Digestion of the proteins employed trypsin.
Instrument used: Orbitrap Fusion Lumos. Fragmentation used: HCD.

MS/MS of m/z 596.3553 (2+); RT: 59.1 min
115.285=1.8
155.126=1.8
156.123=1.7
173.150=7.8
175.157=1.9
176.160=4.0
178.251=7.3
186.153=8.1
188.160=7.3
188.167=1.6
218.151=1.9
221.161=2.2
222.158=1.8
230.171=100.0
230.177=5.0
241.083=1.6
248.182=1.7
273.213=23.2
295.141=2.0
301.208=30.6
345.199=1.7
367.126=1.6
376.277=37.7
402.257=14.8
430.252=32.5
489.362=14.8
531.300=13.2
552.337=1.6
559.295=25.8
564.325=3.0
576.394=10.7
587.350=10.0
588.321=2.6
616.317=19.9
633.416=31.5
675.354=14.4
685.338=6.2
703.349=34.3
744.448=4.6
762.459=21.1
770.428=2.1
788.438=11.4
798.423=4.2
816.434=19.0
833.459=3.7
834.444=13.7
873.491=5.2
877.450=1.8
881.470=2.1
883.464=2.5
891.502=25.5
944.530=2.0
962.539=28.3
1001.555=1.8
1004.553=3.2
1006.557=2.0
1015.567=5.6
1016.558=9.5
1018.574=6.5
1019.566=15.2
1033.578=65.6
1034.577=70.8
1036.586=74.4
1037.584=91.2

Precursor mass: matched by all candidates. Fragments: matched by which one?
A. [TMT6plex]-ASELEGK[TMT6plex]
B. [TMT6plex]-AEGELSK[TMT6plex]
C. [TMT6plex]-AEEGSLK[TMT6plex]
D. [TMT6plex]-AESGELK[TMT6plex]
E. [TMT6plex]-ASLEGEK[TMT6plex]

C - [TMT6plex]-AEEGSLK[TMT6plex]. Count of matched b and y ions: 4 for A, 8 for B, 12 for C, 8 for D and 4 for E.

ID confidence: firm
Labelled peaks: 230.171 -> intact tag, 376.277 -> y1, 703.349 -> b5, 430.252 -> b2, 633.416 -> y4, 301.208 -> b1, 559.295 -> b3, 891.502 -> y6, 273.213 -> a1, 762.459 -> y5, 616.317 -> b4, 816.434 -> b6, 402.257 -> a2, 489.362 -> y2, 675.354 -> a5, 531.300 -> a3, 788.438 -> a6, 576.394 -> y3, 587.350 -> p-H2O^2, 685.338 -> b5-H2O, 873.491 -> y6-H2O, 744.448 -> y5-H2O, 798.423 -> b6-H2O, 588.321 -> a4